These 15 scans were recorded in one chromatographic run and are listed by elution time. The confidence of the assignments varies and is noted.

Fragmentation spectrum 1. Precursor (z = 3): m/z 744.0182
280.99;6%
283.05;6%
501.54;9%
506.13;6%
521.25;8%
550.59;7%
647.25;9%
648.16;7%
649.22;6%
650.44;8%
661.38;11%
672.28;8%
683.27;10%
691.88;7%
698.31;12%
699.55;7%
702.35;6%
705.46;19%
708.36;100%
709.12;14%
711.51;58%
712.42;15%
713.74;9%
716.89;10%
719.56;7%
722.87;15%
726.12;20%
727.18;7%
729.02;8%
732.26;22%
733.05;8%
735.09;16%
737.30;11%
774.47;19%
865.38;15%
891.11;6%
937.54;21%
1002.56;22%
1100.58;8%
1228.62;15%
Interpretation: [TMT6plex]-STENLYYQHQSENTMR, high, 99%
Ion assignments: 1002.56 (y8), 937.54 (b6), 774.47 (b5), 865.38 (y7), 1228.62 (b8), 661.38 (b4), 737.30 (y6), 683.27 (b9^2+), 501.54 (y8^2+), 647.25 (y10^2+), 650.44 (y5), 729.02 (y11^2+), 1100.58 (b7), 521.25 (y4)

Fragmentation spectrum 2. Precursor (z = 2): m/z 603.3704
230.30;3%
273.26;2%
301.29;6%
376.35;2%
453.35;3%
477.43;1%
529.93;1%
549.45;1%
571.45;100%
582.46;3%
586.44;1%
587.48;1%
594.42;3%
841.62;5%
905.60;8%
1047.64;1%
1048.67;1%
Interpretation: [TMT6plex]-APALM[Oxidation]TK[TMT6plex], fairly high, 90%
Ion assignments: 905.60 (y6), 301.29 (b1), 594.42 (parent-H2O^2+), 453.35 (y6^2+), 582.46 (b4), 273.26 (a1), 376.35 (y1), 477.43 (y2)

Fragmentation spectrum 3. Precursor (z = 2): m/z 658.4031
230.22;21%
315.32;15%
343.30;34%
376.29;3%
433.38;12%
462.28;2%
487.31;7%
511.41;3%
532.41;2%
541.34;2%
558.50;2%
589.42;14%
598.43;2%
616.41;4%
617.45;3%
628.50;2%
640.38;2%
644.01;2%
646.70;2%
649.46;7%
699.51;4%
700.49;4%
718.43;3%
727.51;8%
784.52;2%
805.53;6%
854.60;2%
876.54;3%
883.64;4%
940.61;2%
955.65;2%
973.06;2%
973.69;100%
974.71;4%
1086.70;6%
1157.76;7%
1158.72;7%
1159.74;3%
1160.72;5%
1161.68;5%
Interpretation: [TMT6plex]-LPASEGVGK[TMT6plex], high, 99%
Ion assignments: 973.69 (y8), 343.30 (b1), 315.32 (a1), 589.42 (y4), 433.38 (y2), 727.51 (b5), 487.31 (y8^2+), 649.46 (parent-H2O^2+), 805.53 (y6), 974.71 (y8 isotope), 883.64 (b7), 699.51 (a5), 876.54 (y7), 376.29 (y1), 511.41 (b3), 718.43 (y5), 598.43 (b4), 532.41 (y3), 940.61 (b8), 784.52 (b6), 955.65 (y8-H2O)

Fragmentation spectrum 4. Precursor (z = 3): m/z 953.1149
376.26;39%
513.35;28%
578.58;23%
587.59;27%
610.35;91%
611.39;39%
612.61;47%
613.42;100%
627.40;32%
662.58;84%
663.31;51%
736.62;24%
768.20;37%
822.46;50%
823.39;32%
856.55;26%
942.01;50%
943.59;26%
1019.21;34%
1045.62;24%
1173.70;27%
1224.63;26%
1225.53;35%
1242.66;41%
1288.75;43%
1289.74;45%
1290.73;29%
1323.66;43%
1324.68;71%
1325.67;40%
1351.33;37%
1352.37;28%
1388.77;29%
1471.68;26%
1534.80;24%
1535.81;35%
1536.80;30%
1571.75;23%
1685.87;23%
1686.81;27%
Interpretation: [TMT6plex]-GYC[Carbamidomethyl]PDC[Carbamidomethyl]NQVFVDETSTQNHK[TMT6plex], high, 99%
Ion assignments: 610.35 (b3), 822.46 (b5), 1288.75 (y9), 1323.66 (b9), 376.26 (y1), 611.39 (b3 isotope), 768.20 (y11^2+), 823.39 (b5 isotope), 627.40 (y3), 513.35 (y2), 587.59 (y8^2+), 1173.70 (y8), 856.55 (y5), 1224.63 (b8), 943.59 (y6), 1534.80 (y11)

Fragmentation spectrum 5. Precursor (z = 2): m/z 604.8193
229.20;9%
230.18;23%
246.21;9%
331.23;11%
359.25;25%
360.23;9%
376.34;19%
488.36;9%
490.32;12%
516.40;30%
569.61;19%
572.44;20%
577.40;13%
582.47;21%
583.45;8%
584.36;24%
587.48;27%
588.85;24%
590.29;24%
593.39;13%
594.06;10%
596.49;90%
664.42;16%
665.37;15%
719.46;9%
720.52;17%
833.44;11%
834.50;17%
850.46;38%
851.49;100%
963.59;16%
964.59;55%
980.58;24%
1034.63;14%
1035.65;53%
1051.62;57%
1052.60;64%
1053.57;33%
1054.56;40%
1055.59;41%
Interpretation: [TMT6plex]-EMSSWIAR, high, 99%
Ion assignments: 850.46 (y7), 359.25 (b1 or y3), 664.42 (b4), 963.59 (b6), 1034.63 (b7), 577.40 (b3), 490.32 (b2), 833.44 (y7-NH3), 331.23 (a1), 246.21 (y2), 719.46 (y6), 229.20 (y2-NH3)

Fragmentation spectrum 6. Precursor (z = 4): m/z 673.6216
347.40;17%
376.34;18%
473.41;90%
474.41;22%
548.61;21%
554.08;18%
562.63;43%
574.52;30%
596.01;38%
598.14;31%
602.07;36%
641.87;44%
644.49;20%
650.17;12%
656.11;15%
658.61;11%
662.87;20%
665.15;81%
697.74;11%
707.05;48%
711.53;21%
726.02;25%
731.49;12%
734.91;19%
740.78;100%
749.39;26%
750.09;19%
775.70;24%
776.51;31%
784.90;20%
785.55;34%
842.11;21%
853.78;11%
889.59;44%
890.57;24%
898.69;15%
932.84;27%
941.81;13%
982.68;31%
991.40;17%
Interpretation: [TMT6plex]-TSLIMNPHASTNGQLSVHTPK[TMT6plex], high, 99%
Ion assignments: 473.41 (y2), 707.05 (b18^3+), 889.59 (b6), 562.63 (b8^2+), 602.07 (y15^3+), 598.14 (b9^2+), 574.52 (y3), 749.39 (y12^2+ or b12^2+), 890.57 (b6 isotope), 474.41 (y2 isotope), 711.53 (y4), 644.49 (b4), 784.90 (y13^2+), 376.34 (y1), 991.40 (b17^2+), 941.81 (b16^2+), 853.78 (y14^2+)

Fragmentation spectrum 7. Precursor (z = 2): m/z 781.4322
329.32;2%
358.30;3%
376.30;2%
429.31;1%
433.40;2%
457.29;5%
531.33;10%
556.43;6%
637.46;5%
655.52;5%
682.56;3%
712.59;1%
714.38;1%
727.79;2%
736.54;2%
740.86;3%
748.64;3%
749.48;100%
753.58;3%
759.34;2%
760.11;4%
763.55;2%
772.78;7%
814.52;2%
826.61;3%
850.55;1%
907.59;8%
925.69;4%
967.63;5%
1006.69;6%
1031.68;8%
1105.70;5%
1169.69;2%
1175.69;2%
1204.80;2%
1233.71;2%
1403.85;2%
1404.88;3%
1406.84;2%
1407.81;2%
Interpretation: [TMT6plex]-VTLM[Oxidation]LLDQNNR, fairly high, 90%
Ion assignments: 531.33 (y4), 1031.68 (b7), 1233.71 (y10), 759.34 (y6), 329.32 (b1)

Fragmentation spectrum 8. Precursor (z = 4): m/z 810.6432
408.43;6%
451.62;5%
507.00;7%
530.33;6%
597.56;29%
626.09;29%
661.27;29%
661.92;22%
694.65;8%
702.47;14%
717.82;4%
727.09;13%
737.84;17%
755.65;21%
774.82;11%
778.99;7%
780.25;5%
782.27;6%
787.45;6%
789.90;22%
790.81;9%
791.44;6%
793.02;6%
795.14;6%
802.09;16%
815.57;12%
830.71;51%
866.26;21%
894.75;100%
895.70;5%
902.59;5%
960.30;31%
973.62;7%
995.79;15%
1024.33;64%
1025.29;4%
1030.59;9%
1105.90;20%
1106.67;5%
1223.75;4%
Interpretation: [TMT6plex]-QSQELSQYGAMGAGQSFNSQFLQHGGPR, fairly high, 90%
Ion assignments: 894.75 (y17^2+), 1024.33 (y20^2+), 830.71 (y15^2+), 960.30 (y18^2+), 597.56 (b8^2+), 626.09 (b9^2+), 866.26 (y16^2+), 755.65 (b12^2+), 1105.90 (y21^2+), 737.84 (y13^2+ or y21^3+), 802.09 (y14^2+), 995.79 (y19^2+), 702.47 (b4), 727.09 (b11^2+), 815.57 (b5), 1030.59 (b7), 694.65 (y12^2+), 793.02 (y14-H2O^2+), 780.25 (y22^3+), 902.59 (b6), 1223.75 (y11-NH3)

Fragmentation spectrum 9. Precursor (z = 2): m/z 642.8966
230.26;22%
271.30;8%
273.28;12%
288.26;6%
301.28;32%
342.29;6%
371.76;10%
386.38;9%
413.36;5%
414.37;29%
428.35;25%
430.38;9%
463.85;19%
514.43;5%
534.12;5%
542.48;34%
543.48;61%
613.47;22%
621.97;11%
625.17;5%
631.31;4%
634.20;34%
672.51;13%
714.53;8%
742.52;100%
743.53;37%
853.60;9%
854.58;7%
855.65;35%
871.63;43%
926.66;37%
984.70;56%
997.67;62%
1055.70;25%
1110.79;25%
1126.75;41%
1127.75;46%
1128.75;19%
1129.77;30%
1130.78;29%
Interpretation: [TMT6plex]-ALQAEIAALR, high, 99%
Ion assignments: 742.52 (b5), 997.67 (b8), 543.48 (y5), 984.70 (y9), 871.63 (y8), 743.53 (y7), 926.66 (b7), 855.65 (b6), 542.48 (b3), 634.20 (parent-H2O^2+), 301.28 (b1), 414.37 (b2), 1110.79 (b9), 613.47 (b4), 672.51 (y6), 273.28 (a1), 853.60 (y8-H2O), 430.38 (y4), 386.38 (a2), 714.53 (a5), 271.30 (y2-NH3), 342.29 (y3-NH3), 288.26 (y2), 514.43 (a3), 413.36 (y4-NH3)

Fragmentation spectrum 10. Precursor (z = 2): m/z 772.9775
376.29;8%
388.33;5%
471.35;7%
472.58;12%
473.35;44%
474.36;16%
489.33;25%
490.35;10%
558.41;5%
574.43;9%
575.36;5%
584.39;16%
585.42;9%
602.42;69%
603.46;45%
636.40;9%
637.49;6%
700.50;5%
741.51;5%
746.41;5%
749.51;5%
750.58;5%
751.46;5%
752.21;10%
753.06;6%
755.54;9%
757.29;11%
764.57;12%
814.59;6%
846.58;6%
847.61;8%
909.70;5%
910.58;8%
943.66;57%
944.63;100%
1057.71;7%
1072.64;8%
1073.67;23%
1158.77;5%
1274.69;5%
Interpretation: [TMT6plex]-SATLPPLYPK[TMT6plex], high, 99%
Ion assignments: 602.42 (b4), 943.66 (y6), 473.35 (y2), 489.33 (b3), 474.36 (y2 isotope), 584.39 (b4-H2O), 472.58 (y6^2+), 490.35 (b3 isotope), 636.40 (y3), 574.43 (a4), 1072.64 (b8), 376.29 (y1), 471.35 (b3-H2O), 846.58 (y5), 909.70 (b7), 388.33 (b2), 749.51 (y4)

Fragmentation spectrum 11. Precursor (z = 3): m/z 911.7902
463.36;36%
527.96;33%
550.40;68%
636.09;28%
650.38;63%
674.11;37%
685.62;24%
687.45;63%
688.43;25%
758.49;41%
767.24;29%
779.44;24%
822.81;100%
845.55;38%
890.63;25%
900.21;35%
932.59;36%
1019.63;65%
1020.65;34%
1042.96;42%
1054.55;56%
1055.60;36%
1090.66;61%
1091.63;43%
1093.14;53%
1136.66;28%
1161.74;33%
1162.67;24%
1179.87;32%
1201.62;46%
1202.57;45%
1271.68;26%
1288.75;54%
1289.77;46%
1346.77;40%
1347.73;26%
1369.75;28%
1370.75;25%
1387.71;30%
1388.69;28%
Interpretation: [TMT6plex]-FSADEQFFSVGQAASSSAHSSK[TMT6plex], high, 99%
Ion assignments: 822.81 (b13^2+), 550.40 (y3), 1019.63 (y8), 687.45 (y4), 650.38 (b4), 1090.66 (y9), 1054.55 (b7), 1288.75 (b9), 1201.62 (b8), 1091.63 (y9 isotope), 1042.96 (y18^2+), 758.49 (y5), 1346.77 (y12), 845.55 (y6), 674.11 (y12^2+), 463.36 (y2), 1055.60 (b7 isotope), 932.59 (y7), 1020.65 (y8 isotope), 1161.74 (y10), 1179.87 (b21^2+), 1387.71 (b10), 767.24 (y14^2+), 1388.69 (b10 isotope), 1369.75 (b10-H2O), 1347.73 (y12 isotope), 1271.68 (b9-NH3 or y11-H2O), 688.43 (y4 isotope), 779.44 (b5), 1162.67 (y10 isotope)

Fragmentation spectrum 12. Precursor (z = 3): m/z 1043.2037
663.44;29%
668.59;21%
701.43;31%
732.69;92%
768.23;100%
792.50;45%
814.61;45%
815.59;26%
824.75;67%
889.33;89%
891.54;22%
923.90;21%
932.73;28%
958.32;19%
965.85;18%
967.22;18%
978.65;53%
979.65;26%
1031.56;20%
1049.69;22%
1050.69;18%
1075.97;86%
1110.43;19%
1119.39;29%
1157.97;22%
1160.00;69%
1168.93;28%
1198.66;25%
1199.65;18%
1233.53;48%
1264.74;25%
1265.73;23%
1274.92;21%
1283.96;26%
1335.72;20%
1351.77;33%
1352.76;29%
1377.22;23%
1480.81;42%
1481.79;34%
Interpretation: [TMT6plex]-DNLELPSAEHQAIESSQASVETWK[TMT6plex], high, 99%
Ion assignments: 768.23 (b12^2+), 732.69 (b11^2+), 889.33 (b14^2+), 1075.97 (b18^2+), 824.75 (b13^2+), 978.65 (y6), 1233.53 (b21^2+), 814.61 (b5), 792.50 (y4), 1480.81 (y11), 1481.79 (y11 isotope), 1351.77 (y10), 701.43 (b4), 1119.39 (b19^2+), 1352.76 (y10 isotope), 663.44 (y3), 932.73 (b15^2+), 1168.93 (b20^2+), 1283.96 (b22^2+), 979.65 (y6 isotope), 815.59 (b5 isotope), 1198.66 (b9), 1264.74 (y9), 1265.73 (y9 isotope), 1157.97 (y19^2+), 891.54 (y5), 1049.69 (y7), 1274.92 (b22-H2O^2+), 668.59 (b10^2+), 1335.72 (b10), 1050.69 (y7 isotope), 965.85 (y15^2+), 967.22 (b16-H2O^2+), 1199.65 (b9 isotope)

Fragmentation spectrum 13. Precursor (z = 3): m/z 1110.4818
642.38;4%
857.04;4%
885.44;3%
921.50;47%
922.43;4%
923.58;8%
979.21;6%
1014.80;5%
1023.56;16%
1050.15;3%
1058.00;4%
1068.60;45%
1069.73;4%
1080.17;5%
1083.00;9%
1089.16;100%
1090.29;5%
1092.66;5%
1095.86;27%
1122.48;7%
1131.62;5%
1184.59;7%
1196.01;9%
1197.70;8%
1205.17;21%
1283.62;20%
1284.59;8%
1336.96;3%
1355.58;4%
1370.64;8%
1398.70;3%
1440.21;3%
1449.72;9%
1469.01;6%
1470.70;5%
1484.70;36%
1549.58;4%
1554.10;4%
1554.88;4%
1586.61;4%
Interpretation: [TMT6plex]-GSQM[Oxidation]STDTMVSNPMFDASEFPDNYEAGR, medium, 65%; else [TMT6plex]-GSQMSTDTM[Oxidation]VSNPMFDASEFPDNYEAGR, very low, 20%
Ion assignments for the first candidate: 921.50 (y8), 1068.60 (y9), 1484.70 (b12), 1205.17 (b20^2+), 1283.62 (b10), 1023.56 (b17^2+), 1449.72 (b24^2+), 1196.01 (b20-H2O^2+), 1197.70 (y10), 1370.64 (b11), 923.58 (y16^2+), 1184.59 (b9), 1470.70 (y13), 1131.62 (b19^2+), 857.04 (b14^2+), 922.43 (y8 isotope), 1355.58 (y12), 1069.73 (y9 isotope), 1058.00 (b18-H2O^2+)

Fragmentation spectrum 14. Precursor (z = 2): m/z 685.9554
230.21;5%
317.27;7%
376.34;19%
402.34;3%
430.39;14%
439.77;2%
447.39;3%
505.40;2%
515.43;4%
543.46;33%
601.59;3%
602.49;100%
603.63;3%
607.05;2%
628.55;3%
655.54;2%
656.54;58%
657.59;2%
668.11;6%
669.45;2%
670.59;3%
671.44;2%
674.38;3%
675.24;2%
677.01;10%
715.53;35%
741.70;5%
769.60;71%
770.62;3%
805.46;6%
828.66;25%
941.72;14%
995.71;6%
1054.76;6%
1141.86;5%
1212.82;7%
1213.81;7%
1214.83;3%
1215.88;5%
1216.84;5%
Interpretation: [TMT6plex]-SLLLLPEK[TMT6plex], high, 99%
Ion assignments: 602.49 (y3), 769.60 (b5), 656.54 (b4), 715.53 (y4), 543.46 (b3), 828.66 (y5), 376.34 (y1), 941.72 (y6), 430.39 (b2), 677.01 (parent-H2O^2+), 317.27 (b1), 995.71 (b7), 1054.76 (y7), 741.70 (a5), 515.43 (a3), 402.34 (a2), 770.62 (b5 isotope), 628.55 (a4), 603.63 (y3 isotope), 505.40 (y2), 657.59 (b4 isotope)

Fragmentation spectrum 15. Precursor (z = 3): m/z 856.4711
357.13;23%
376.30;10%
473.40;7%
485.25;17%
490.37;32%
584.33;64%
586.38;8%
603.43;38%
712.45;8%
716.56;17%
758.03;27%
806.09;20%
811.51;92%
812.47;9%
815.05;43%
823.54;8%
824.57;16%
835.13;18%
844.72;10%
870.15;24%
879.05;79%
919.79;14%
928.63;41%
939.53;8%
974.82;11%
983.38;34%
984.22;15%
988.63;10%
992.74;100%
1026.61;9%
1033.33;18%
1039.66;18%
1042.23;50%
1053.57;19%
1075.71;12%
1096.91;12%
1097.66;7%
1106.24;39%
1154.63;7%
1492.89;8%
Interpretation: [Acetyl]-SQVQVQVQNPSAALSGSQILNK[TMT6plex], high, 99%
Ion assignments: 992.74 (y17^2+), 811.51 (b7), 879.05 (y15^2+), 584.33 (b5), 1042.23 (y18^2+), 815.05 (y14^2+), 928.63 (y16^2+), 1106.24 (y19^2+), 603.43 (y3), 983.38 (b19^2+), 490.37 (y2), 758.03 (y13^2+), 870.15 (y15-H2O^2+), 357.13 (b3), 806.09 (y14-H2O^2+), 1053.57 (b9), 1033.33 (y18-H2O^2+), 1039.66 (b20^2+), 716.56 (y4), 485.25 (b4), 919.79 (y16-H2O^2+), 1096.91 (b21^2+), 1075.71 (y8), 376.30 (y1), 988.63 (y7), 844.72 (y5), 812.47 (b7 isotope), 712.45 (b6), 586.38 (y3-NH3), 1492.89 (b14), 939.53 (b8), 473.40 (y2-NH3)

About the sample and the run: Species sampled: Homo sapiens. Sample details: run type: fraction series; strain: Jurkat; material: cells; health: T-cell acute lymphoblastic leukemia cell line; time: 4 hours; tmt channels: vehicle (DMSO) x3, ALV1 1 µM, ALV2 1 µM; fraction: 15. The digestion used trypsin. Instrument: Orbitrap Fusion Lumos, CID. Fragment m/z values are accurate only to about 0.5.